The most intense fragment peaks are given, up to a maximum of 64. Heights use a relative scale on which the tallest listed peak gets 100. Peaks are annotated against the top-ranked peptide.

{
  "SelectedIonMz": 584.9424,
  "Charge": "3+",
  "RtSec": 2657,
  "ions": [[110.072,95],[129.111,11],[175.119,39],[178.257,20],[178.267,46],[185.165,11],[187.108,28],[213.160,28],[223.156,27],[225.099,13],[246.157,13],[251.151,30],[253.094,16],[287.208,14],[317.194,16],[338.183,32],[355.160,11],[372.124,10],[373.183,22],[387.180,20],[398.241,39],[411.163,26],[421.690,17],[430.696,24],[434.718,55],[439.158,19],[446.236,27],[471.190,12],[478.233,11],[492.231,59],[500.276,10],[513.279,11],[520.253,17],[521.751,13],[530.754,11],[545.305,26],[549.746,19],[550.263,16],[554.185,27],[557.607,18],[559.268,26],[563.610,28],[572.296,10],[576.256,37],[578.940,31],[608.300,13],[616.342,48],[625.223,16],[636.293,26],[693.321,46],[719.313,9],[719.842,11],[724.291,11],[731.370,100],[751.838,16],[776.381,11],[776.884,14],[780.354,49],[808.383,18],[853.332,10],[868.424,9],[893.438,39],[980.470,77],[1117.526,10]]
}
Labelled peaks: H immonium 110.072, y8 980.470, y6 780.354, y5 693.321, y1 175.119, y7 893.438, y2 338.183, p-H2O+++ 578.940, b2 251.151, p-CH4SO+++ 563.610, a2 223.156, y9++ 559.268, b5 636.293, b7++ 430.696, b6++ 387.180, y13++ 808.383, b7-H2O++ 421.690, y9-H2O++ 550.263, y12++ 751.838, y13-CH4SO++ 13C 776.884, HS internal 225.099, a5 608.300, b9-H2O++ 521.751, y12-CH4SO++ 719.842, b8-H2O++ 478.233, y13-CH4SO++ 776.381, b9++ 530.754, y9 1117.526, b5-CH4SO 572.296
Leading candidate: HLM[Oxidation]THHSLSPEEYR (0.99)
Modifications: oxidation on M3; Calculated mass: 1751.8050 Da; Mass error: +0.2 ppm; Share of listed intensity explained: 48%; Bond coverage: 9 of 13; Precursor neutral mass: 1751.805 Da

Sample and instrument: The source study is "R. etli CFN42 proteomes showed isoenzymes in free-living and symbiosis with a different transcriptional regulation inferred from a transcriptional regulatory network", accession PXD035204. The sample comes from Rhizobium etli CFN 42. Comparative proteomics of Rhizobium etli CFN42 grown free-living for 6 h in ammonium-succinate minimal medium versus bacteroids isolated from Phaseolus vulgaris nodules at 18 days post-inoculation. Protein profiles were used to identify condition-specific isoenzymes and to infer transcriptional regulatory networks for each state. The sample: strain: CFN42; material: free-living cells; setting: free-living culture; time: 6 h growth; medium: minimal medium with ammonium chloride and succinate. Digestion protease: trypsin. Instrument and fragmentation method: LTQ, HCD.